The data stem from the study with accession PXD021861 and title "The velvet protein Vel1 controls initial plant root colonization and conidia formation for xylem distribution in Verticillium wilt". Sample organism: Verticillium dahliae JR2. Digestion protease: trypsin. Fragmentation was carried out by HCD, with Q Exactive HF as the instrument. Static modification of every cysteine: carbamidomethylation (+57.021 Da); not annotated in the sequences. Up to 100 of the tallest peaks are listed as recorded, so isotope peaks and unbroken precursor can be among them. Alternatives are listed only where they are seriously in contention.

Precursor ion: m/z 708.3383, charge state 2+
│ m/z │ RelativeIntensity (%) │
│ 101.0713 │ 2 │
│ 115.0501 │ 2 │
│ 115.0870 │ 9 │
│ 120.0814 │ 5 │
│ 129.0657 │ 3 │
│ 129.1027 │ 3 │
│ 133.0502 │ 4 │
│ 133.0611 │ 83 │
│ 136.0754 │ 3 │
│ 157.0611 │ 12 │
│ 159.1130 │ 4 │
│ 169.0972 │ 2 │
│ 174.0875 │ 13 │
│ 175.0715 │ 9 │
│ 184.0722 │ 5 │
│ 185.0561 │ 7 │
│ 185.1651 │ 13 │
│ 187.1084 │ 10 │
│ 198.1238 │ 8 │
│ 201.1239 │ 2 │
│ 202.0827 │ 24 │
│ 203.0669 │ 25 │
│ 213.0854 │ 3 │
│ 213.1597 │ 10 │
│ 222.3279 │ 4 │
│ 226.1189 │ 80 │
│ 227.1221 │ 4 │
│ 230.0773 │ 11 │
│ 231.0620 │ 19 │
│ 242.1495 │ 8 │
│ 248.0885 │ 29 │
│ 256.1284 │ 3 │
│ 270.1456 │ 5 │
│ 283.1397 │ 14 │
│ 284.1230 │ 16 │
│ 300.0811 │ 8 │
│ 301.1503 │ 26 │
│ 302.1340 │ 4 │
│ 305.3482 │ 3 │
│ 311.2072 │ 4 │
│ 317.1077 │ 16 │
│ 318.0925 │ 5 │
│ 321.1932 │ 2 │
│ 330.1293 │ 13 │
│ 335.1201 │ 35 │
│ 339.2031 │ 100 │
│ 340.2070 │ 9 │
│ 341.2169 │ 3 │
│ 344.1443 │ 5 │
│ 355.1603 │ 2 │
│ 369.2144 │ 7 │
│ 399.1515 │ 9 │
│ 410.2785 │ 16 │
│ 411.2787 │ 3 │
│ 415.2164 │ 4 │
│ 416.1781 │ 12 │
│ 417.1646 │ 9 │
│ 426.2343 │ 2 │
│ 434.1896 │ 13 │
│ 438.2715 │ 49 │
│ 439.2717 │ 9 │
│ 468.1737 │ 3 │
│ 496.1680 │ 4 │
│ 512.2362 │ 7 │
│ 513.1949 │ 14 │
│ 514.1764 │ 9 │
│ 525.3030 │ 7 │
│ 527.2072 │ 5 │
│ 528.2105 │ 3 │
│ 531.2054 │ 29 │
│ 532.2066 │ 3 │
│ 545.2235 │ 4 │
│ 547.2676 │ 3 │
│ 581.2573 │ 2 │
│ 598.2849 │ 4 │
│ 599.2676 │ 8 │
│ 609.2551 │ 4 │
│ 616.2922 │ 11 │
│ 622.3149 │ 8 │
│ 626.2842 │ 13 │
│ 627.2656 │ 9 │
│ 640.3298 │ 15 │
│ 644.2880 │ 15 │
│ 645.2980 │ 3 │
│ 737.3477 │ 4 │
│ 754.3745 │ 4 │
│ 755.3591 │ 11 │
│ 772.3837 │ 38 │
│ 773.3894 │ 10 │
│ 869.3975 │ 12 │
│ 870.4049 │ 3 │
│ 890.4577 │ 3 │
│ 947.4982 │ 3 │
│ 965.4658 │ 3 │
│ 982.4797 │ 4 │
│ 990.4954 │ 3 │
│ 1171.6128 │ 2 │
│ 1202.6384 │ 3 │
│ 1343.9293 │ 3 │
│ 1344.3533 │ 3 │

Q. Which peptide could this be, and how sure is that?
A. {"NSVDDIPQLVSDN": "99%"}

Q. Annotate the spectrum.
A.
- 133.0611: y1
- 248.0885: y2
- 335.1201: y3
- 434.1896: y4
- 547.2676: y5
- 772.3837: y7
- 202.0827: b2
- 301.1503: b3
- 416.1781: b4
- 531.2054: b5
- 644.2880: b6
- 869.3975: b8
- 982.4797: b9
- 115.0501: y1-H2O
- 230.0773: y2-H2O
- 231.0620: y2-NH3
- 317.1077: y3-H2O
- 318.0925: y3-NH3
- 417.1646: y4-NH3
- 754.3745: y7-H2O
- 755.3591: y7-NH3
- 184.0722: b2-H2O
- 185.0561: b2-NH3
- 283.1397: b3-H2O
- 284.1230: b3-NH3
- 399.1515: b4-NH3
- 513.1949: b5-H2O
- 514.1764: b5-NH3
- 626.2842: b6-H2O
- 627.2656: b6-NH3
- 965.4658: b9-NH3
- 174.0875: a2
- 616.2922: a6
- 159.1130: int. SV-CO
- 169.0972: int. SV-H2O
- 175.0715: int. SD-CO
- 185.1651: int. LV-CO
- 187.1084: int. SV
- 198.1238: int. PQ-CO
- 203.0669: int. SD
- 213.1597: int. LV
- 226.1189: int. PQ
- 242.1495: int. QL
- 302.1340: int. SVD
- 330.1293: int. VDD
- 339.2031: int. IPQ
- 341.2169: int. QLV
- 344.1443: int. DDI
- 415.2164: int. LVSD
- 438.2715: int. PQLV
- 525.3030: int. PQLVS
- 640.3298: int. PQLVSD
- 101.0713: imm. Q
- 227.1221: int. PQ 13C
- 340.2070: int. IPQ 13C
- 439.2717: int. PQLV 13C
- 532.2066: b5 13C
- 773.3894: y7 13C
- 870.4049: b8 13C

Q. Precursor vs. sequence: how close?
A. theoretical_mz=708.3361; error=+3.1 ppm.

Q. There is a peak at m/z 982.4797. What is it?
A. The signal at m/z 982.4797 corresponds to b9, namely the first 9 residues (NSVDDIPQL), charge 1+.

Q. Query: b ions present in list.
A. b2, b3, b4, b5, b6, b8 and b9.

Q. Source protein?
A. Glycerol-3-phosphate dehydrogenase [NAD(+)] (BJF96_g10098, A0AA44W832), residues 435 to 447; the same sequence is also encoded elsewhere (other genes: 1).